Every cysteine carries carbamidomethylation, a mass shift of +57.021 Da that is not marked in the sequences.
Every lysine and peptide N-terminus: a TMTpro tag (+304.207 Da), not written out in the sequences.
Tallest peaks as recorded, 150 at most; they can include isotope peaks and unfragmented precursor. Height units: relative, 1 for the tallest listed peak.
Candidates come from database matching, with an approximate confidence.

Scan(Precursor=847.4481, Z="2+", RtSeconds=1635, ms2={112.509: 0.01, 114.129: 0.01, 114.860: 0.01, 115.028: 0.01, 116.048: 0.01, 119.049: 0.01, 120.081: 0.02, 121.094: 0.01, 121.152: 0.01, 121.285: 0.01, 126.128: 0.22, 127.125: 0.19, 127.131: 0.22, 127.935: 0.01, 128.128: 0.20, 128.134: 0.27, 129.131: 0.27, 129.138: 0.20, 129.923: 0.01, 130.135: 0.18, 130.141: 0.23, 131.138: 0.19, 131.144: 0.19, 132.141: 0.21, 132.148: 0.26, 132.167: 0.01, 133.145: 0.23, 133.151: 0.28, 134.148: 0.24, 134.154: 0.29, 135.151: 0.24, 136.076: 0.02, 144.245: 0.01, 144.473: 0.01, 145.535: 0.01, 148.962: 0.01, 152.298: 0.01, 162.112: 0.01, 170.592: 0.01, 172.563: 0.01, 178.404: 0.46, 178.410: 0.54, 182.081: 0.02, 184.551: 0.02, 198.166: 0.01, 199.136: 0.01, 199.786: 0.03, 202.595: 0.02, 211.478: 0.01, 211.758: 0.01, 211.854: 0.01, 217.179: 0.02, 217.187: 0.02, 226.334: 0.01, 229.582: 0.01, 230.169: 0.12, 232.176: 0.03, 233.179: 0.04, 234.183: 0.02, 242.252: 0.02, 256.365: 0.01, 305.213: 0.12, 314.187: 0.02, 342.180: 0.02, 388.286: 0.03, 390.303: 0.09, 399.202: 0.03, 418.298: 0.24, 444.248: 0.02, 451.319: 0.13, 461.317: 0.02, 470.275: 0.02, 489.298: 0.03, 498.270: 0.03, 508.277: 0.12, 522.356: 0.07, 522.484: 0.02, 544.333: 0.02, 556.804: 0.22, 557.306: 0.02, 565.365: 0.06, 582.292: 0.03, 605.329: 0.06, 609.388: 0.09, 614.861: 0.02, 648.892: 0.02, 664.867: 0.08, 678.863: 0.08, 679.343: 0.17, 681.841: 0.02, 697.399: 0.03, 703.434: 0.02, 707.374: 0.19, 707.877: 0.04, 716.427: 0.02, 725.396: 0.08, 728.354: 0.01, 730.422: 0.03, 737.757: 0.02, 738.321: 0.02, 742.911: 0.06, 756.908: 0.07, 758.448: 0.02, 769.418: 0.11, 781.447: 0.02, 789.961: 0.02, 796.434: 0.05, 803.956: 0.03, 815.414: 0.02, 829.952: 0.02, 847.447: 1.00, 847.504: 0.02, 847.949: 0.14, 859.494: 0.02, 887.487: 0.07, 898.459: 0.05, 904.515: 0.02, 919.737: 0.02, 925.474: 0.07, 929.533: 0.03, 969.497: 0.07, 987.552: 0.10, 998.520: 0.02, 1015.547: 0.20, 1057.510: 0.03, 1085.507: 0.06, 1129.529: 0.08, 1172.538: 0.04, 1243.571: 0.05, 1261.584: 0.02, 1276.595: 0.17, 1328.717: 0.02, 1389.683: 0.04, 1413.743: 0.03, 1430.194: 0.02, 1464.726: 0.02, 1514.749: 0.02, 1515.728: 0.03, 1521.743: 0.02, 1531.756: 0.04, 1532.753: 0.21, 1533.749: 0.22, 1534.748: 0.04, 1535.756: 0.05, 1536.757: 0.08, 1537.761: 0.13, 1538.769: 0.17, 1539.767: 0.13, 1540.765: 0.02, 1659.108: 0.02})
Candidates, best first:
- IFCAECSAK, probability 99%
PTMs: only the fixed ones
Precursor error: -0.5 ppm
Explained intensity: 57%
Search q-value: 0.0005
Taxon: Homo sapiens
Termini: one end was not made by the enzyme
Order not fixed by the main ion series: none
Fragment annotation: 451.319 y1 +K, 522.356 y2 +A, 609.388 y3 +S, 769.418 y4 +C, 898.459 y5 +E, 969.497 y6 +A, 1129.529 y7 +C, 1276.595 y8 +F, 418.298 b1 +I, 565.365 b2 +F, 725.396 b3 +C, 796.434 b4 +A, 925.474 b5 +E, 1085.507 b6 +C, 1172.538 b7 +S, 1243.571 b8 +A, 390.303 a1, 697.399 a3, 1057.510 a6, 847.447 prec++, 120.081 immonium F, 305.213 intact tag, 126.128 tag reporter, 127.125 tag reporter, 127.131 tag reporter, 128.128 tag reporter, 128.134 tag reporter, 129.131 tag reporter, 129.138 tag reporter, 130.135 tag reporter, 130.141 tag reporter, 131.138 tag reporter, 131.144 tag reporter, 132.141 tag reporter, 132.148 tag reporter, 133.145 tag reporter, 133.151 tag reporter, 134.148 tag reporter, 134.154 tag reporter, 135.151 tag reporter, 847.949 prec++ M+1

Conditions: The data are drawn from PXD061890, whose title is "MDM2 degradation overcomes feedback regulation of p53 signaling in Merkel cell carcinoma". Sampled organism(s): Homo sapiens. For digestion, trypsin was used. The instrument was Orbitrap Fusion Lumos, and the fragmentation method was HCD.